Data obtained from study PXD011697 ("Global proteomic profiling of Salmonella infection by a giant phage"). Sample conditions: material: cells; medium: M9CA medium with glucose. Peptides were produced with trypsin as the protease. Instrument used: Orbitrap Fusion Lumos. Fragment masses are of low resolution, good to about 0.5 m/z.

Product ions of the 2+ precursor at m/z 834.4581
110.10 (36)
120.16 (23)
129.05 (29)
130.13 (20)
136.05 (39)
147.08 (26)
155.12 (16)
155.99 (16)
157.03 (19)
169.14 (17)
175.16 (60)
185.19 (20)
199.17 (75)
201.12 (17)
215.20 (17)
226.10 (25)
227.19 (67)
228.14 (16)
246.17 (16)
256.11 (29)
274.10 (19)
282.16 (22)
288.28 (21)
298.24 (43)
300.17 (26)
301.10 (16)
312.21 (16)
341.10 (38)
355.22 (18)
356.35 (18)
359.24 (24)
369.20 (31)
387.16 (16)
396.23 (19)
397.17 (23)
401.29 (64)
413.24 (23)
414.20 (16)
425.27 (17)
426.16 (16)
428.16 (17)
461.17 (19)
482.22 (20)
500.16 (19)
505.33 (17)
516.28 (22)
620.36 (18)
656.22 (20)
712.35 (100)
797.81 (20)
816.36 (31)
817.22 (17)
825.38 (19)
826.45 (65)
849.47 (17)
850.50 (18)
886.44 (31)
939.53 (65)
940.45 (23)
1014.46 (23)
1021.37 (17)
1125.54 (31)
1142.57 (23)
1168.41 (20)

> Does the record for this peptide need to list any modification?
Nope.

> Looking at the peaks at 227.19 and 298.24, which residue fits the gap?
Delta = 71.05; match: alanine (A) (residue mass 71.04).

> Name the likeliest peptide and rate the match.
  IIALDGAQGEGGGQILR (high)

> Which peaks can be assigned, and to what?
199.17 [a2] | 227.19 [b2] | 401.29 [y3] | 175.16 [y1] | 298.24 [b3] | 1125.54 [y12-NH3] | 886.44 [y9] | 1142.57 [y12] | 1014.46 [y10] | 288.28 [y2] | 157.03 [y1-H2O] | 825.38 [precursor-H2O++]

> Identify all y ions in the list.
y1, y2, y3, y9, y10 and y12.

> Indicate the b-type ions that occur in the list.
b2 and b3.

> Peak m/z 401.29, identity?
The annotation at m/z 401.29 is y3, which stands for the last 3 residues (ILR), charge 1+.

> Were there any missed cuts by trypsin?
Missed cleavages: none.